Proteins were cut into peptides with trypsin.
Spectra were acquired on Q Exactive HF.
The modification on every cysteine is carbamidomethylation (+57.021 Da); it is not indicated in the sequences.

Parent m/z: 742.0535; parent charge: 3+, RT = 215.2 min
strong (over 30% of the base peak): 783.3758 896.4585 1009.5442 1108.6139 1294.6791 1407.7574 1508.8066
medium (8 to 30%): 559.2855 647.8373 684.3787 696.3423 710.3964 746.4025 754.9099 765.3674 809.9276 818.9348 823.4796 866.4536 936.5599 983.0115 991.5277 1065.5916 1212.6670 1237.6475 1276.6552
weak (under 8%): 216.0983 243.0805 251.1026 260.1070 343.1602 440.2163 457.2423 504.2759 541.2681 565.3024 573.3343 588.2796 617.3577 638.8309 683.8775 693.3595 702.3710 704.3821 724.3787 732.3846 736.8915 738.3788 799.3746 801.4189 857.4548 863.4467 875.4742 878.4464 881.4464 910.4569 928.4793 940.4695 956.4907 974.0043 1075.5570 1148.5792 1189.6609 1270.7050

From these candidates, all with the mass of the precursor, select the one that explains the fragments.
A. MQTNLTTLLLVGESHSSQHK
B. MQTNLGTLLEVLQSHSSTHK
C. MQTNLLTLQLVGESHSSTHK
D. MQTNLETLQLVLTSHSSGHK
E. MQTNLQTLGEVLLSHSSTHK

Answer: E
In terms of matched b and y ions, the counts are 6 for A, 8 for B, 8 for C, 5 for D and 18 for E.

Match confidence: very strong, 99%
Assignments:
m/z 1294.68: y12
m/z 1009.54: y9
m/z 1508.81: y14
m/z 783.38: y7
m/z 896.46: y8
m/z 1108.61: y10
m/z 1407.76: y13
m/z 809.93: y15-H2O^2
m/z 696.34: y6
m/z 754.91: y14^2
m/z 1276.66: y12-H2O
m/z 1237.65: y11
m/z 983.01: y18^2
m/z 746.40: y14-NH3^2
m/z 991.53: y9-H2O
m/z 559.29: y5
m/z 647.84: y12^2
m/z 818.93: y15^2
m/z 765.37: y7-H2O
m/z 260.11: b2
m/z 875.47: y16^2
m/z 878.45: y8-H2O
m/z 704.38: y13^2
m/z 799.37: b7-H2O
m/z 541.27: y5-H2O
m/z 243.08: b2-NH3
m/z 440.22: y8-NH3^2
m/z 638.83: y12-H2O^2
m/z 457.24: int. QTNL
m/z 216.10: int. TN
m/z 974.00: y18-H2O^2
m/z 588.28: b5